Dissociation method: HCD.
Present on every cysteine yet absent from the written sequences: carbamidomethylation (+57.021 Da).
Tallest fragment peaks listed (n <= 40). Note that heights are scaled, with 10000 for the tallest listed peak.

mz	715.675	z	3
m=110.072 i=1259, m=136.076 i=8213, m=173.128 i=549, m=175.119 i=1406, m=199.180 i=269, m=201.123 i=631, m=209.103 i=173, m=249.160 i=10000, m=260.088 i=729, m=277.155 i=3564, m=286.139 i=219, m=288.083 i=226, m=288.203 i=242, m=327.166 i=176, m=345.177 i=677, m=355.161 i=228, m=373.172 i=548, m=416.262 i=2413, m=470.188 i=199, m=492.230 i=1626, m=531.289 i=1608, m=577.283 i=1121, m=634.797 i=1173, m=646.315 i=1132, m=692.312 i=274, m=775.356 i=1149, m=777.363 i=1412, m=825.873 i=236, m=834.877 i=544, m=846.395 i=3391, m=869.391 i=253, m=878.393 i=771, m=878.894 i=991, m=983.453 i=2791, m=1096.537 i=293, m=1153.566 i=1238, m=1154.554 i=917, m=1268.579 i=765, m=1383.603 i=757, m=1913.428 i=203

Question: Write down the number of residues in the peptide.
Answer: Length: 19 residues.

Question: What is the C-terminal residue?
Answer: Arginine, R.

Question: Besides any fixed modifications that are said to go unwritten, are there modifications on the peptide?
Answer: Yes (deamidation on N5).

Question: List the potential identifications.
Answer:
1. YIISN[Deamidated]GIDDGLHAEDDQLR (very strong, 99%)

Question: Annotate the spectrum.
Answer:
110.07: immonium H
136.08: immonium Y
173.13: int IS-CO
175.12: y1
201.12: int IS
209.10: int HA
249.16: a2
260.09: int SN[Deamidated]G
277.16: b2
286.14: int N[Deamidated]GI
288.08: int DDG
288.20: y2
373.17: int ISN[Deamidated]G
416.26: y3
492.23: y8++
531.29: y4
577.28: y10++
634.80: y11++
646.32: y5
692.31: y12++
775.36: y6
777.36: y14++
825.87: y15-H2O++
834.88: y15++
846.40: y7
869.39: y16-H2O++
878.39: y16++
878.89: y16++ isotope
983.45: y8
1096.54: y9
1153.57: y10
1268.58: y11
1383.60: y12